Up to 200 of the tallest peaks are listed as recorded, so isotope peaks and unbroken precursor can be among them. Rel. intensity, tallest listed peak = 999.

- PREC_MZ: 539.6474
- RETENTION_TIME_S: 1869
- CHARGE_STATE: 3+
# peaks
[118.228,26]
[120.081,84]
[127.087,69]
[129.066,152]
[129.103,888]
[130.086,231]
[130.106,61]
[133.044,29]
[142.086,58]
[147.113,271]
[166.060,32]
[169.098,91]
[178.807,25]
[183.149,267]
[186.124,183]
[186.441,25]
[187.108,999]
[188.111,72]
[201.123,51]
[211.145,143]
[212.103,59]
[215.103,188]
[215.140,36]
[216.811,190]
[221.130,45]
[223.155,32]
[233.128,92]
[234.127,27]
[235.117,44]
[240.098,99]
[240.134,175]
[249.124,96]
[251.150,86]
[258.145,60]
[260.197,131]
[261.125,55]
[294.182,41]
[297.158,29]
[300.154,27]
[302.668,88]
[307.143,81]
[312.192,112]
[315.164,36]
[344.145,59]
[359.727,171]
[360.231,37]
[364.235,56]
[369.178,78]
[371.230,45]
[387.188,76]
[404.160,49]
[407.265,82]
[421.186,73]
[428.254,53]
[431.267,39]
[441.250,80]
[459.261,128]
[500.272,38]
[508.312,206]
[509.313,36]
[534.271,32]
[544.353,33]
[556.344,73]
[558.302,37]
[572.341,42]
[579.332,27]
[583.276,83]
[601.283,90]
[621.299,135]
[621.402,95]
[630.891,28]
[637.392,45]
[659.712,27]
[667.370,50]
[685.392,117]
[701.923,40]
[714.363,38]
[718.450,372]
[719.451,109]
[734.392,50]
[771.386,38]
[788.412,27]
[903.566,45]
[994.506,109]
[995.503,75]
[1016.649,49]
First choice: DVEKELGKPITFLK
Probability correct: 0.99
Mods: none | Monoisotopic mass: 1615.9185 Da | Mass error: +1.2 ppm | Matched intensity: 58% | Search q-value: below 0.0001 | Protein: Phosphoglycerate kinase (EmuJ_001043100, A0A068YDR2) | Protein's organism: Echinococcus multilocularis | Neutral mass: 1615.920 Da
Identified fragments:
147.113 → y1
260.197 → y2
407.265 → y3
508.312 → y4
621.402 → y5
718.450 → y6
359.727 → y6++
903.566 → y8
1016.649 → y9
637.392 → y11++
701.923 → y12++
215.103 → b2
344.145 → b3
601.283 → b5
714.363 → b6
771.386 → b7
129.103 → y1-H2O
130.086 → y1-NH3
583.276 → b5-H2O
187.108 → a2
294.182 → internal PIT-H2O
300.154 → internal ELG
312.192 → internal PIT
369.178 → internal EKE-H2O
371.230 → internal KEL
387.188 → internal EKE
459.261 → internal PITF
500.272 → internal EKEL
572.341 → internal PITFL
120.081 → Imm-F
130.106 → y1-H2O iso1
188.111 → a2 iso1
360.231 → y6++ iso1
509.313 → y4 iso1
719.451 → y6 iso1

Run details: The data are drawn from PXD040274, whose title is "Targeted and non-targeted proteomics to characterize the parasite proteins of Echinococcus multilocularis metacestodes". The biological material was derived from Echinococcus multilocularis. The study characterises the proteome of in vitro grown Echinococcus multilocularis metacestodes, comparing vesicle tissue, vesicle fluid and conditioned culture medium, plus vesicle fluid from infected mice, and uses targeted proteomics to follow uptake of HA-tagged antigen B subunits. The sample: material: metacestode vesicle tissue; method: nanoLC C18, Q Exactive, data-dependent label-free. Protein digestion was performed with trypsin. Fragmented by HCD.